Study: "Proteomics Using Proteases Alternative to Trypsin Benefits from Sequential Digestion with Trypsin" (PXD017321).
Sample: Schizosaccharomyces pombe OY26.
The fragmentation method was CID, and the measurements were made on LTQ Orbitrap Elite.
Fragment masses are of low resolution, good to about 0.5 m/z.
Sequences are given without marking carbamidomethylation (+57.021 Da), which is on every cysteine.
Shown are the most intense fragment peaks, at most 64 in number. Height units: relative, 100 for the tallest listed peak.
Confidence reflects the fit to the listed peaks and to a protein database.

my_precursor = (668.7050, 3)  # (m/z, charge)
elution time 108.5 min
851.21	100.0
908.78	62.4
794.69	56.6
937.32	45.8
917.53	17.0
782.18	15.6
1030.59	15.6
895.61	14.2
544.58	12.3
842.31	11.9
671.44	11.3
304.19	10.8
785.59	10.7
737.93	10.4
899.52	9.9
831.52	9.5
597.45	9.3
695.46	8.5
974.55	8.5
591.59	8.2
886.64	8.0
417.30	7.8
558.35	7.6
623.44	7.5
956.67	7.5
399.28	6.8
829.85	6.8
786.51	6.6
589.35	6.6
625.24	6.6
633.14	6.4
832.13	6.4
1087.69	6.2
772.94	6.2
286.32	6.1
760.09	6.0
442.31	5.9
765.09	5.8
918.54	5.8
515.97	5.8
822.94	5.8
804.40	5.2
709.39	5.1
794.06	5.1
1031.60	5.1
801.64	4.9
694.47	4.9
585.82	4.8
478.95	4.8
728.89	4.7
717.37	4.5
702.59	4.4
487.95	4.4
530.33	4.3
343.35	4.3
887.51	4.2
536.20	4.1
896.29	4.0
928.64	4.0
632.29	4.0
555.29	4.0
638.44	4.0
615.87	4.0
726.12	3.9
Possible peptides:
- DVQVFKSIIGKDGSLIDGL | 0.99
Mods: none
Share of listed intensity explained: 68%
Source protein: Putative D-lactate dehydrogenase C713.03, mitochondrial (SPBC713.03, Q9C1X2)
Residues: 55-73
Precursor neutral mass: 2003.093 Da
Marked peaks: y3 at 304.19; y4-H2O at 399.28; y4 at 417.30; b4 at 442.31; y10 2+ at 487.95; y5 at 530.33; b10 2+ or y11 2+ at 544.58; b5 at 589.35; y17 3+ at 597.45; b13 2+ at 694.47; b6 at 717.37; b14 2+ at 737.93; y15 2+ at 782.18; b15-H2O 2+ at 785.59; b15 2+ at 794.69; b7 at 804.40; y16 2+ at 831.52; b16-H2O 2+ or b16-NH3 2+ at 842.31; b16 2+ at 851.21; y17 2+ at 895.61; b17 2+ at 908.78; y9 or b8 at 917.53; b18 2+ at 937.32; y10 at 974.55; b9 at 1030.59; b9 13C at 1031.60